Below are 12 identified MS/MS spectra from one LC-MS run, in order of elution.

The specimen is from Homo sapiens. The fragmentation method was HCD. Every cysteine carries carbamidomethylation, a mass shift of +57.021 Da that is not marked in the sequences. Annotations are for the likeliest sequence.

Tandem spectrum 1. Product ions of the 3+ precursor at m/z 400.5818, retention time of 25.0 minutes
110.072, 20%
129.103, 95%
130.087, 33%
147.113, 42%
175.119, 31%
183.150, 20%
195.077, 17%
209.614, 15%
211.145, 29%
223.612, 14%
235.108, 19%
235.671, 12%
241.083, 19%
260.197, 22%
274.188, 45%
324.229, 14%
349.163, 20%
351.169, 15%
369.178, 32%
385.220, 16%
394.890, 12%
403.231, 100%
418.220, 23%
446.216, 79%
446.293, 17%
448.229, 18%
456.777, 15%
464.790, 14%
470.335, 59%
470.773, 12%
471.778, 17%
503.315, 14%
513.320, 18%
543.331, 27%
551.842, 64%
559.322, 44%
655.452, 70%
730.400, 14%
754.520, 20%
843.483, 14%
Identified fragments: 147.113 y1, 260.197 y2, 470.335 y4, 235.671 y4^2, 655.452 y6, 754.520 y7, 446.293 y8^2, 503.315 y9^2, 551.842 y10^2, 446.216 b4, 223.612 b4^2, 730.400 b7, 470.773 b9^2, 129.103 y1-H2O, 130.087 y1-NH3, 543.331 y10-NH3^2, 418.220 a4, 183.150 internal PL-CO, 211.145 internal PL, 324.229 internal PLL, 349.163 internal PNH, 448.229 internal PNHV, 110.072 immonium H
Proposed peptides:
1) PPNHVGKPLLK | confident

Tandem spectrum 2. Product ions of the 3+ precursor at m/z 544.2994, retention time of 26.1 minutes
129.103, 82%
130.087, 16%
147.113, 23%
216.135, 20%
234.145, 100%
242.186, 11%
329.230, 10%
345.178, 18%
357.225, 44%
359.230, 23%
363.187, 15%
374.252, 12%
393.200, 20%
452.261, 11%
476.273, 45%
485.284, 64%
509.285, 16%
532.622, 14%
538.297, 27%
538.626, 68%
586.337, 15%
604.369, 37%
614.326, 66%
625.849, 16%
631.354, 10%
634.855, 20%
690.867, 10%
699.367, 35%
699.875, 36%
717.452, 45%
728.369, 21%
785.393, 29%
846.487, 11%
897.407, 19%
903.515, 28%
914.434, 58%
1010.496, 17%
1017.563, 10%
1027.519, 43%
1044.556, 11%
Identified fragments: 147.113 y1, 234.145 y2, 363.187 y3, 476.273 y4, 604.369 y5, 717.452 y6, 359.230 y6^2, 846.487 y7, 903.515 y8, 452.261 y8^2, 1017.563 y9, 509.285 y9^2, 357.225 b3, 485.284 b4, 614.326 b5, 728.369 b6, 785.393 b7, 393.200 b7^2, 914.434 b8, 1027.519 b9, 634.855 b11^2, 699.367 b12^2, 129.103 y1-H2O, 130.087 y1-NH3, 216.135 y2-H2O, 345.178 y3-H2O, 897.407 b8-NH3, 1010.496 b9-NH3, 625.849 b11-H2O^2, 690.867 b12-NH3^2, 329.230 a3, 538.297 parent-H2O^3, 538.626 parent-NH3^3, 242.186 internal LK, 699.875 b12^2 iso1
Proposed peptides:
1) RSIQENGELKIESK | confident

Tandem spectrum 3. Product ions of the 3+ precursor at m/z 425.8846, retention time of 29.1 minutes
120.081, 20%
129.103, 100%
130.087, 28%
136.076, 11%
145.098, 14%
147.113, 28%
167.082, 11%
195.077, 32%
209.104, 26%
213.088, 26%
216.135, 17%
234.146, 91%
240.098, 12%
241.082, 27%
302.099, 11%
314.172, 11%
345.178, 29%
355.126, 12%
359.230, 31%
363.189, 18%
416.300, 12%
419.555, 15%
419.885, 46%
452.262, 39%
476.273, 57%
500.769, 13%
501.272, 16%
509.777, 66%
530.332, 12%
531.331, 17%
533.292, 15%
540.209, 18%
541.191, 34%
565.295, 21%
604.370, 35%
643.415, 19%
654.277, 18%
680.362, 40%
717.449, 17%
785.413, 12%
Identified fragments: 147.113 y1, 234.146 y2, 363.189 y3, 476.273 y4, 604.370 y5, 717.449 y6, 359.230 y6^2, 452.262 y8^2, 509.777 y9^2, 129.103 y1-H2O, 130.087 y1-NH3, 216.135 y2-H2O, 345.178 y3-H2O, 500.769 y9-H2O^2, 565.295 y10-H2O^2, 240.098 b2-H2O, 241.082 b2-NH3, 355.126 b3-H2O, 541.191 b5-H2O, 654.277 b6-H2O, 419.885 parent-H2O^3, 302.099 internal EN[Deamidated]G, 501.272 y9-H2O^2 iso1
Proposed peptides:
1) QEN[Deamidated]GELKIESK | probable

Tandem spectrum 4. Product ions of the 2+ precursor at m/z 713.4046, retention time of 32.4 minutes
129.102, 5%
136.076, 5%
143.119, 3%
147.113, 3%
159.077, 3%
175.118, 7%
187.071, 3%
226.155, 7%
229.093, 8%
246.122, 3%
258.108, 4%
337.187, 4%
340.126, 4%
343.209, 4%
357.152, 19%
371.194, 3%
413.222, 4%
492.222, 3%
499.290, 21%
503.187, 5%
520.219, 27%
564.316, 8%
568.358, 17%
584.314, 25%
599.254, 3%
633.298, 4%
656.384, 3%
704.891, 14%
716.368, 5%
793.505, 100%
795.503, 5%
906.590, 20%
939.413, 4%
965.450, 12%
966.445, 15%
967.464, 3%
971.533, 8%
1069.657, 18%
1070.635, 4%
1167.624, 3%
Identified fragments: 175.118 y1, 343.209 y3, 568.358 y5, 793.505 y7, 906.590 y8, 1069.657 y9, 656.384 y11^2, 229.093 b2, 357.152 b3, 520.219 b4, 633.298 b5, 340.126 b3-NH3, 503.187 b4-NH3, 492.222 a4, 704.891 parent-NH3^2, 226.155 internal PK, 136.076 immonium Y
Proposed peptides:
1) NNQYIPKPKPAR | confident

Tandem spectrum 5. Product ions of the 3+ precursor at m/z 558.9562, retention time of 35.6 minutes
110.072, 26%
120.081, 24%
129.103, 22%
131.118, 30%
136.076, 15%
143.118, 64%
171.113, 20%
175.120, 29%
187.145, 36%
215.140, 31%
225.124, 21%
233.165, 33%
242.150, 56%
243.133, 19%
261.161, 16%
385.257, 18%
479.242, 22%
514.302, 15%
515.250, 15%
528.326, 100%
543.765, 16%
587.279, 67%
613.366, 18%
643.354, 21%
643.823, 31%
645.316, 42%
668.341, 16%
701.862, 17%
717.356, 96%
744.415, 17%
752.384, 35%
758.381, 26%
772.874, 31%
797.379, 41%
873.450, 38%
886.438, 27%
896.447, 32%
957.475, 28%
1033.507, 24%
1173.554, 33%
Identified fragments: 175.120 y1, 528.326 y4, 643.354 y5, 758.381 y6, 886.438 y7, 957.475 y8, 479.242 y8^2, 543.765 y9^2, 1173.554 y10, 587.279 y10^2, 643.823 y11^2, 717.356 y12^2, 242.150 b2, 772.874 y13-NH3^2, 225.124 b2-NH3, 233.165 internal FL-CO, 261.161 internal FL, 120.081 immonium F
Proposed peptides:
1) IQFLSEAQDDPQKR | confident

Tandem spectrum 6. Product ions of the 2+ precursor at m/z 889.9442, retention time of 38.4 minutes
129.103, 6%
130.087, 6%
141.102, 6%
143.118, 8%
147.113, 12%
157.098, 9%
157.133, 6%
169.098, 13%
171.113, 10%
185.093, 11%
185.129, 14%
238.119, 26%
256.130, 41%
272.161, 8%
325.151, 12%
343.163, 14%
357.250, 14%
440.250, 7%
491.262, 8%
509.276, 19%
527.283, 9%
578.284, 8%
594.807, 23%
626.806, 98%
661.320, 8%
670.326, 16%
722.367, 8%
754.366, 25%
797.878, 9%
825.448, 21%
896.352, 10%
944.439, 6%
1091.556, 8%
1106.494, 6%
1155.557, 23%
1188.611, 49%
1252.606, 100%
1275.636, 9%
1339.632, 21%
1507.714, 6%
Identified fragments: 147.113 y1, 357.250 y3, 1155.557 y9, 578.284 y9^2, 1252.606 y10, 626.806 y10^2, 1339.632 y11, 670.326 y11^2, 1507.714 y13, 754.366 y13^2, 797.878 y14^2, 185.129 b2, 272.161 b3, 440.250 b5, 527.283 b6, 129.103 y1-H2O, 130.087 y1-NH3, 1091.556 y9-CH4SO, 1188.611 y10-CH4SO, 594.807 y10-CH4SO^2, 1275.636 y11-CH4SO, 661.320 y11-H2O^2, 722.367 y13-CH4SO^2, 509.276 b6-H2O, 157.133 a2, 141.102 internal PA-CO, 157.098 internal SP-CO, 169.098 internal PA, 185.093 internal SP, 238.119 internal ASP-H2O, 256.130 internal ASP, 343.163 internal SPAS
Proposed peptides:
1) LASPASPPNYM[Oxidation]YNPIK | confident

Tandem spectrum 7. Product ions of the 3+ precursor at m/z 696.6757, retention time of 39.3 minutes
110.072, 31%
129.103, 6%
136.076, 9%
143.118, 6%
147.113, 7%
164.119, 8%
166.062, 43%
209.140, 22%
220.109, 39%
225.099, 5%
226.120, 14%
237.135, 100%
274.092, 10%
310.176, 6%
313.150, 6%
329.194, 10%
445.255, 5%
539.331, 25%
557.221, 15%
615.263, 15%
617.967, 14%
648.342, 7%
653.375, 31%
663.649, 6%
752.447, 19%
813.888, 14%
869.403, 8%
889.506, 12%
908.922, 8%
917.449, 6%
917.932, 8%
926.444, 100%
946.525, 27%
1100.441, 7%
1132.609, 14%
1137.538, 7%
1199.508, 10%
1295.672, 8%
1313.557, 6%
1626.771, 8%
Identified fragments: 329.194 y3, 539.331 y5, 653.375 y6, 752.447 y7, 889.506 y8, 445.255 y8^2, 946.525 y9, 1132.609 y10, 1295.672 y11, 648.342 y11^2, 1626.771 y14, 813.888 y14^2, 926.444 y16^2, 617.967 y16^3, 663.649 y17^3, 237.135 b2, 1199.508 b10, 908.922 b16^2, 869.403 y15-NH3^2, 917.932 y16-NH3^2, 209.140 a2, 226.120 internal PQ, 313.150 internal PQS, 557.221 internal PQSED, 110.072 immonium H, 136.076 immonium Y
Proposed peptides:
1) VHPQSEDYWGHVNPIGPR | confident

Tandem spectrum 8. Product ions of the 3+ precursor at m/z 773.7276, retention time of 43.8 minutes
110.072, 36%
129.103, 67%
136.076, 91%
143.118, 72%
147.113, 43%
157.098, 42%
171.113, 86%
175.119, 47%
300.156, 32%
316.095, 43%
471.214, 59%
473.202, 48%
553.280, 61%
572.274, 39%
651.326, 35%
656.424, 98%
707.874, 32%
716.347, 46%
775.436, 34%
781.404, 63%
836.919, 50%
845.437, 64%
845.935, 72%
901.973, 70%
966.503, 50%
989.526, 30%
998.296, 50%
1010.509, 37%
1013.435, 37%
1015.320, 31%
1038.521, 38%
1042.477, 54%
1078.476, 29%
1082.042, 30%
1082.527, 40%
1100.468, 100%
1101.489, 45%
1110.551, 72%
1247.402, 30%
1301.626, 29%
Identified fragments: 147.113 y1, 656.424 y5, 651.326 y11^2, 707.874 y12^2, 781.404 y13^2, 845.437 y14^2, 901.973 y15^2, 966.503 y16^2, 1038.521 y18^2, 1082.042 y19^2, 1110.551 y20^2, 157.098 b2, 836.919 y14-NH3^2, 129.103 a2, 845.935 y14^2 iso1
Proposed peptides:
1) VGSGSEIQFLSEAQDDPQKRK | confident

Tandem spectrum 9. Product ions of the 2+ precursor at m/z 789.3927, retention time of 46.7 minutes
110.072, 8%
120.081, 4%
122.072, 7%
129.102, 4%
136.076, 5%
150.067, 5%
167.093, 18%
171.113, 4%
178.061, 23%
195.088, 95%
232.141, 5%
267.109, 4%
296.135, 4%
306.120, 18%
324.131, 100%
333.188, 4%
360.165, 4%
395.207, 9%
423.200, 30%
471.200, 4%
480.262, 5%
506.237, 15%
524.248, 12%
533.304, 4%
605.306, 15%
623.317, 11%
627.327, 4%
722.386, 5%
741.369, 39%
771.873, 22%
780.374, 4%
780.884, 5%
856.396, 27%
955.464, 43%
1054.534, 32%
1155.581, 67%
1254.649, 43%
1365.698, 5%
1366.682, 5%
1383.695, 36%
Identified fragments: 232.141 y2, 333.188 y3, 480.262 y4, 627.327 y5, 741.369 y6, 856.396 y7, 955.464 y8, 1054.534 y9, 1155.581 y10, 1254.649 y11, 1383.695 y12, 195.088 b2, 324.131 b3, 423.200 b4, 524.248 b5, 623.317 b6, 722.386 b7, 306.120 b3-H2O, 506.237 b5-H2O, 605.306 b6-H2O, 167.093 a2, 296.135 a3, 395.207 a4, 780.884 parent-NH3^2, 267.109 internal HE, 110.072 immonium H, 120.081 immonium F
Proposed peptides:
1) GHEVTVVDNFFTGR | confident

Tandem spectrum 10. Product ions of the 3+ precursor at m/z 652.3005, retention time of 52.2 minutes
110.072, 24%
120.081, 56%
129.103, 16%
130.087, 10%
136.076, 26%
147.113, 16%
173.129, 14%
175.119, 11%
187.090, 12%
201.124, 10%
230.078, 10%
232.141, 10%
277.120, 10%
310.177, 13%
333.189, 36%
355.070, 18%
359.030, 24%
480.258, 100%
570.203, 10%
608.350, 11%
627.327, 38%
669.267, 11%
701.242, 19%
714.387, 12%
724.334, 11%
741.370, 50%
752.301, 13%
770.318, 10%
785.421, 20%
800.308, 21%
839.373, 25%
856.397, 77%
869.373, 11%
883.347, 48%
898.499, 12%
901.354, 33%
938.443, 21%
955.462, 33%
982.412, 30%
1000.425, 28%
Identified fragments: 175.119 y1, 232.141 y2, 333.189 y3, 480.258 y4, 627.327 y5, 741.370 y6, 856.397 y7, 955.462 y8, 701.242 b6, 800.308 b7, 901.354 b8, 1000.425 b9, 839.373 y7-NH3, 938.443 y8-NH3, 883.347 b8-H2O, 982.412 b9-H2O, 173.129 internal VT-CO, 201.124 internal VT, 230.078 internal DN, 110.072 immonium H, 120.081 immonium F
Proposed peptides:
1) MMDGHEVTVVDNFFTGR | confident

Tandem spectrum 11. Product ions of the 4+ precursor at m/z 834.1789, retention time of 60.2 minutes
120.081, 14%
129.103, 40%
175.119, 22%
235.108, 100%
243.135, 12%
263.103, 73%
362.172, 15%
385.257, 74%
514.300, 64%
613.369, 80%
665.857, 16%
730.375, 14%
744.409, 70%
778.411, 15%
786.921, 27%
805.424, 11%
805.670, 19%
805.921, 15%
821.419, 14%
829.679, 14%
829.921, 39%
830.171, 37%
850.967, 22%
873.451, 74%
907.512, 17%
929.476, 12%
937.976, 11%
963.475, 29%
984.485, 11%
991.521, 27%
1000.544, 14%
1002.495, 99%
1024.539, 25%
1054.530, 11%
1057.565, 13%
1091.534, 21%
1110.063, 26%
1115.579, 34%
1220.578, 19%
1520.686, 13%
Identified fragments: 175.119 y1, 385.257 y3, 514.300 y4, 613.369 y5, 744.409 y6, 873.451 y7, 1002.495 y8, 1115.579 y9, 665.857 y11^2, 730.375 y12^2, 786.921 y13^2, 850.967 y14^2, 907.512 y15^2, 1000.544 y17^2, 1057.565 y18^2, 991.521 y25^3, 1024.539 y26^3, 805.424 y27^4, 263.103 b2, 362.172 b3, 963.475 b8, 1091.534 b9, 1220.578 b10, 1520.686 b13, 937.976 b16^2, 1110.063 b19^2, 984.485 y8-H2O, 778.411 y13-NH3^2, 235.108 a2, 829.679 parent-H2O^4, 829.921 parent-NH3^4, 243.135 internal EL, 120.081 immonium F, 805.670 y27^4 iso1, 805.921 y27^4 iso2, 830.171 parent-NH3^4 iso1
Proposed peptides:
1) N[Deamidated]FVNMRSIQENGELKIESKIEEMVEPLR | confident

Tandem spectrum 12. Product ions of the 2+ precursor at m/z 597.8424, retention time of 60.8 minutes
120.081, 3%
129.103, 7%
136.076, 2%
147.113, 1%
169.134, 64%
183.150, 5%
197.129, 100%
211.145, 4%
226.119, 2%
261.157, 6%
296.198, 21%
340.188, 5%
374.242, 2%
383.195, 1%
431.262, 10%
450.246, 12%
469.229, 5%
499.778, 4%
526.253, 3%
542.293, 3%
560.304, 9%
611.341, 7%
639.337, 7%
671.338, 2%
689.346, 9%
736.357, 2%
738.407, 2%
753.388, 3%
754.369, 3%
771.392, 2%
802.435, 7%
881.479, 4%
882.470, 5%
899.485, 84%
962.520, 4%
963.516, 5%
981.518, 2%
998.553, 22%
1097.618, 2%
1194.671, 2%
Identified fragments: 147.113 y1, 261.157 y2, 374.242 y3, 431.262 y4, 560.304 y5, 689.346 y6, 802.435 y7, 899.485 y8, 450.246 y8^2, 998.553 y9, 499.778 y9^2, 1097.618 y10, 197.129 b2, 296.198 b3, 129.103 y1-H2O, 542.293 y5-H2O, 671.338 y6-H2O, 881.479 y8-H2O, 981.518 y9-NH3, 169.134 a2, 1194.671 parent, 183.150 internal PL-CO, 211.145 internal PL, 340.188 internal PLE, 469.229 internal PLEE, 526.253 internal PLEEG, 639.337 internal PLEEGL
Proposed peptides:
1) PVVPLEEGLNK | confident